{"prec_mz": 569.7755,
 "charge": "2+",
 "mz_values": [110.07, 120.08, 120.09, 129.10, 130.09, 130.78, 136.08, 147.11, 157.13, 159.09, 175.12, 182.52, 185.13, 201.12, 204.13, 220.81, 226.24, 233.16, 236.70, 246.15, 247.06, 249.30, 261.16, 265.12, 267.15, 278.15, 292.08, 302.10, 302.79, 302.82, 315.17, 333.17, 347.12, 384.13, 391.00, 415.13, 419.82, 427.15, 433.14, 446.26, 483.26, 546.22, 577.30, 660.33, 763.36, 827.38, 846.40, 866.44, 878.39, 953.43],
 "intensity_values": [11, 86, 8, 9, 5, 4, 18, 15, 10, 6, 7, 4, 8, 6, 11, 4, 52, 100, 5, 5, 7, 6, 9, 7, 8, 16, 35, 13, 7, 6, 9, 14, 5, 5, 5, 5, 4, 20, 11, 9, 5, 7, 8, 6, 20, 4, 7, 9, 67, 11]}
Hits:
* FIDGEMIEGK (near certain, 99%)
Modified residues: none | Elemental formula: C50H79N11O17S | Theoretical neutral mass: 1137.5376 Da | Mass error: -1.0 ppm | Explained intensity: 54% | Protein match: Histone-lysine N-methyltransferase SETD7 (SETD7, Q8WTS6) | Position in protein: 159-168 | Taxon: Homo sapiens | Observed mass: 1137.536 Da
Annotation: 147.11 (y1), 204.13 (y2), 333.17 (y3), 446.26 (y4), 577.30 (y5), 763.36 (y7), 878.39 (y8), 261.16 (b2), 129.10 (y1-H2O), 130.09 (y1-NH3), 315.17 (y3-H2O), 233.16 (a2), 302.10 (internal DGE), 433.14 (internal DGEM), 120.08 (imm. F)

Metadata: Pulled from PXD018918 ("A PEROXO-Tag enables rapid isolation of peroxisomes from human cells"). The origin of the sample is Homo sapiens. The study introduces a peroxisome-targeted 3XHA epitope tag (PEROXO-Tag) and an anti-HA immunoprecipitation workflow for rapid isolation of peroxisomes from HEK293T cells, characterised by proteomics. Sample conditions: strain: HEK293T; material: whole-cell lysate; extract: none (whole-cell digest); pool: Control-PEROXO and HA-PEROXO cells combined, high pH fractionated. Cleaved with trypsin. Instrument used: Q Exactive HF-X.